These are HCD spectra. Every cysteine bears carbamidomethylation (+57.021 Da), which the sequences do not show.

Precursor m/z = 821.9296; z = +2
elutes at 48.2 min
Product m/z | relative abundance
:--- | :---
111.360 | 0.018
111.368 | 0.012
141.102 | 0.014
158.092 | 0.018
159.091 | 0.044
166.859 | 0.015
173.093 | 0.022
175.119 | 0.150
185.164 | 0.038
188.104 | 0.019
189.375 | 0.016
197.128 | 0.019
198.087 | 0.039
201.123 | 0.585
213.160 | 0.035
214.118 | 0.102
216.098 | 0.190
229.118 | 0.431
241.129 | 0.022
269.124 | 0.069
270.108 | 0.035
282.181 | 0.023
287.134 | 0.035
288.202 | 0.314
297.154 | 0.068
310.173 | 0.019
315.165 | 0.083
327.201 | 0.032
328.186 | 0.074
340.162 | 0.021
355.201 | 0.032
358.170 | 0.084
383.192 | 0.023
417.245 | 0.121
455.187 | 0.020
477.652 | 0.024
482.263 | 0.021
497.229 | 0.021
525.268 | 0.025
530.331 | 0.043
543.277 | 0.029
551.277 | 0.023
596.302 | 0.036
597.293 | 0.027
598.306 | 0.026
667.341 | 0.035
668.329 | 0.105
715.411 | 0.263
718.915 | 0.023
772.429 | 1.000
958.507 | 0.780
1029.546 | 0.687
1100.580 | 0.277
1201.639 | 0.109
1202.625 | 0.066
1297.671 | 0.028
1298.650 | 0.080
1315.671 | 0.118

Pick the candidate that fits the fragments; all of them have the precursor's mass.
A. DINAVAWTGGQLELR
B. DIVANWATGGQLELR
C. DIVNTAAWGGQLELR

Final answer: C, DIVNTAAWGGQLELR. Count of matched b and y ions: 7 for A, 9 for B and 14 for C.

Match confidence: 0.99
Assignments: y1 175.12, y2 288.20, y3 417.25, y4 530.33, y6 715.41, y7 772.43, y8 958.51, y9 1029.55, y10 1100.58, y11 1201.64, y12 1315.67, b2 229.12, b3 328.19, b5 543.28, y1-NH3 158.09, y12-H2O 1297.67, y12-NH3 1298.65, b3-H2O 310.17, b5-H2O 525.27, b6-H2O 596.30, b6-NH3 597.29, b7-H2O 667.34, b7-NH3 668.33, a2 201.12, int TA 173.09, int IV-CO 185.16, int NT-CO 188.10, int NT-H2O 198.09, int IV 213.16, int VN 214.12, int NT 216.10, int NTA-H2O 269.12, int NTA 287.13, int VNT-H2O 297.15, int VNT 315.17, int IVN 327.20, int NTAA 358.17, immonium W 159.09